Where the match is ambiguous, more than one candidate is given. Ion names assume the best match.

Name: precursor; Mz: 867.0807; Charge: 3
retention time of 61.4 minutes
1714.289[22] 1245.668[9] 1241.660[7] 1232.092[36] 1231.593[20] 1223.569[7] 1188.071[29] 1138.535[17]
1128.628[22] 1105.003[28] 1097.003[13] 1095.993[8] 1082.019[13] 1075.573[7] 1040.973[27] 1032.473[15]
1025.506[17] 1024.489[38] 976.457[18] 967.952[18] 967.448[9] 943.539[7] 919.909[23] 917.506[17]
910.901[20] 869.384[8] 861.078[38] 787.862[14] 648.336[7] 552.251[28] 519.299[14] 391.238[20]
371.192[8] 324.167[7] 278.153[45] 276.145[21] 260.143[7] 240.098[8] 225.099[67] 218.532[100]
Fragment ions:
278.153	y2 +MK
391.238	y3 +I
519.299	y4 +Q
648.336	y5 +E
1024.489	y16 2+
1138.535	y18 2+ +NN
1188.071	y19 2+ +V
1231.593	y20 2+ +S
225.099	b2 +HS
324.167	b3 +V
552.251	b5 +NN
787.862	b13 2+
869.384	b14 2+ +Y
919.909	b15 2+ +T
976.457	b16 2+ +L
1040.973	b17 2+ +E
1105.003	b18 2+ +Q
260.143	y2-H2O
910.901	b15-H2O 2+
967.448	b16-H2O 2+
1032.473	b17-NH3 2+
1095.993	b18-H2O 2+
861.078	precursor-H2O 3+
371.192	int(LEQ)
967.952	b16-H2O 2+ isotope
1232.092	y20 2+ isotope
Matches:
1) HSVNNPYSQFRDEYTLEQIMK: 99%
Elemental formula: C114H171N31O37S; Theoretical neutral mass: 2598.2173 Da; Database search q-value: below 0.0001; Neutral mass: 2598.220 Da

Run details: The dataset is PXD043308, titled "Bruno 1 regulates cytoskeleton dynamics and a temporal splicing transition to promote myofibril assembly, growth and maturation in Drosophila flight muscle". The sample was taken from Drosophila melanogaster. The sample: material: flight muscle. The enzyme used for digestion was trypsin. Spectra were recorded on Q Exactive HF using HCD fragmentation.